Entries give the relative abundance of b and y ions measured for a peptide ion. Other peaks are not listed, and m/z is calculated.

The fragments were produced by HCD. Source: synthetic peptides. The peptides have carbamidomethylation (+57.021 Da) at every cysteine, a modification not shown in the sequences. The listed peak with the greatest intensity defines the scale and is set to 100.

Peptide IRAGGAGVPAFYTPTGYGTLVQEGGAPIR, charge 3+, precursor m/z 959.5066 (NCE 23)
- 175.119|20 y1
- 385.256|49 y3
- 513.314|15 y5
- 570.336|41 y6
- 580.814|37 b12(2+)
- 631.338|42 b13(2+)
- 682.399|68 b8
- 699.378|30 y7
- 808.426|100 y16(2+)
- 827.437|78 y8
- 840.431|28 b17(2+)
- 850.489|31 b10
- 919.465|29 b19(2+)
- 926.505|58 y9
- 997.558|24 b11
- 1039.589|17 y10
- 1089.571|17 b22(2+)
- 1160.621|24 b12
- 1176.105|20 y23(2+)
- 1197.659|30 y12
- 1261.669|47 b13
- 1615.844|34 y16

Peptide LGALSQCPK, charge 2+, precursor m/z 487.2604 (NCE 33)
- 147.113|56 y1
- 171.113|90 b2
- 242.150|67 b3
- 244.166|41 y2
- 366.689|8 y6(2+)
- 404.196|22 y3
- 532.255|22 y4
- 619.287|100 y5
- 730.355|9 b7
- 732.371|46 y6
- 803.408|29 y7
- 860.429|75 y8

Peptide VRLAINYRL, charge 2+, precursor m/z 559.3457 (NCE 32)
- 132.102|8 y1
- 256.177|21 b2
- 288.203|6 y2
- 334.216|4 b6(2+)
- 369.261|5 b3
- 440.298|13 b4
- 493.798|50 b8(2+)
- 509.811|10 y8(2+)
- 553.382|28 b5
- 565.309|21 y4
- 667.425|48 b6
- 678.393|20 y5
- 749.430|59 y6
- 830.488|20 b7
- 862.515|100 y7

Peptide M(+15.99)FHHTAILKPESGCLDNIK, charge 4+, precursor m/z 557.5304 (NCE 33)
- 147.113|92 y1
- 260.197|28 y2
- 301.679|5 y5(2+)
- 335.642|17 b5(2+)
- 371.160|30 b6(2+)
- 374.240|50 y3
- 381.694|17 y6(2+)
- 398.215|3 b10(3+)
- 427.703|12 b7(2+)
- 432.170|24 b3
- 470.240|7 b12(3+)
- 484.245|3 b8(2+)
- 489.267|85 y4
- 566.769|68 y10(2+)
- 569.229|21 b4
- 580.285|6 b15(3+)
- 599.317|12 y16(3+)
- 602.351|82 y5
- 630.816|49 y11(2+)
- 645.004|14 y17(3+)
- 687.358|24 y12(2+)
- 733.366|14 b13(2+)
- 741.314|32 b6
- 743.900|23 y13(2+)
- 762.381|32 y6
- 779.419|29 y14(2+)
- 813.382|20 b14(2+)
- 819.403|37 y7
- 829.943|14 y15(2+)
- 854.398|29 b7
- 898.472|6 y16(2+)
- 906.435|57 y8
- 967.482|26 b8
- 1035.478|13 y9
- 1132.530|100 y10
- 1260.625|5 y11

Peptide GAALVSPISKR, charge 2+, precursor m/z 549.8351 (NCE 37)
- 129.066|17 b2
- 175.119|16 y1
- 200.103|75 b3
- 300.695|10 y5(2+)
- 303.214|2 y2
- 313.187|21 b4
- 344.211|10 y6(2+)
- 390.246|5 y3
- 393.745|3 y7(2+)
- 412.255|2 b5
- 450.287|3 y8(2+)
- 485.806|2 y9(2+)
- 499.287|1 b6
- 503.330|3 y4
- 521.324|1 y10(2+)
- 600.383|46 y5
- 687.415|100 y6
- 786.483|70 y7
- 796.456|1 b9
- 899.567|12 y8
- 970.604|5 y9

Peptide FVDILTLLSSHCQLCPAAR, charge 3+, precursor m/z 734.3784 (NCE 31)
- 175.119|8 y1
- 246.156|3 y2
- 247.144|39 b2
- 317.193|2 y3
- 362.171|83 b3
- 414.246|24 y4
- 475.255|18 b4
- 556.758|13 y9(2+)
- 574.277|15 y5
- 588.339|4 b5
- 600.274|8 y10(2+)
- 643.790|29 y11(2+)
- 687.361|9 y6
- 689.387|4 b6
- 700.332|39 y12(2+)
- 756.874|31 y13(2+)
- 757.887|11 b13(2+)
- 802.471|2 b7
- 807.398|88 y14(2+)
- 815.419|8 y7
- 863.940|76 y15(2+)
- 920.482|21 y16(2+)
- 975.450|19 y8
- 977.995|96 y17(2+)
- 978.490|100 b17(2+)
- 1027.530|10 y18(2+)
- 1112.509|9 y9
- 1199.541|7 y10
- 1286.573|18 y11
- 1399.657|8 y12
- 1512.741|3 y13
- 1514.767|2 b13